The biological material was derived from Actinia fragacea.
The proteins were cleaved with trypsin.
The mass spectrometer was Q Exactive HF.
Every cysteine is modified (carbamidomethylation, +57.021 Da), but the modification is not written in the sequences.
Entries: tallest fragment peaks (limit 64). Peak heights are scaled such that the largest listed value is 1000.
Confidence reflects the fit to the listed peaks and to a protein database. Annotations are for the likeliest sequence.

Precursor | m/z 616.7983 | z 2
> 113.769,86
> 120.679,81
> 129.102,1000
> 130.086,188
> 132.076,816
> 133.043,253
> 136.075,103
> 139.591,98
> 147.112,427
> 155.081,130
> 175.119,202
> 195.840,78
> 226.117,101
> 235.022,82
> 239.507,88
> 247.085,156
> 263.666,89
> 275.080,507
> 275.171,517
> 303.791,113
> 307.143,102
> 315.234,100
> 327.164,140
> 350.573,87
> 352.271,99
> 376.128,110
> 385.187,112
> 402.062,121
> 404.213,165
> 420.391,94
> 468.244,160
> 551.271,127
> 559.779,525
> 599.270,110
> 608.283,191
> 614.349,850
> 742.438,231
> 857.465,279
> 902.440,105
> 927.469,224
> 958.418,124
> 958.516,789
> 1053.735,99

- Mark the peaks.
  129.10 = y_1-H2O; 130.09 = y_1-NH3; 133.04 = imm C(cam); 147.11 = y_1; 247.09 = a_2; 275.08 = b_2; 275.17 = y_3; 376.13 = b_3; 404.21 = y_4; 468.24 = internal PLEGA; 559.78 = y_10++; 608.28 = precursor-NH3++; 614.35 = y_6; 742.44 = y_7; 857.47 = y_8; 958.42 = b_8; 958.52 = y_9

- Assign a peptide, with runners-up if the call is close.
  NCTDKPLEGAK
Certainty: 0.99

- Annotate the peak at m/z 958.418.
  The signal at m/z 958.418 corresponds to b_8, namely the first 8 residues (NCTDKPLE), charge 1+.

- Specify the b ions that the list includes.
  b2, b3 and b8.

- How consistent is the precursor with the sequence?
  Taking 616.8006 as the calculated m/z, the error equals -3.8 ppm.

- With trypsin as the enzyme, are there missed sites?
  Zero.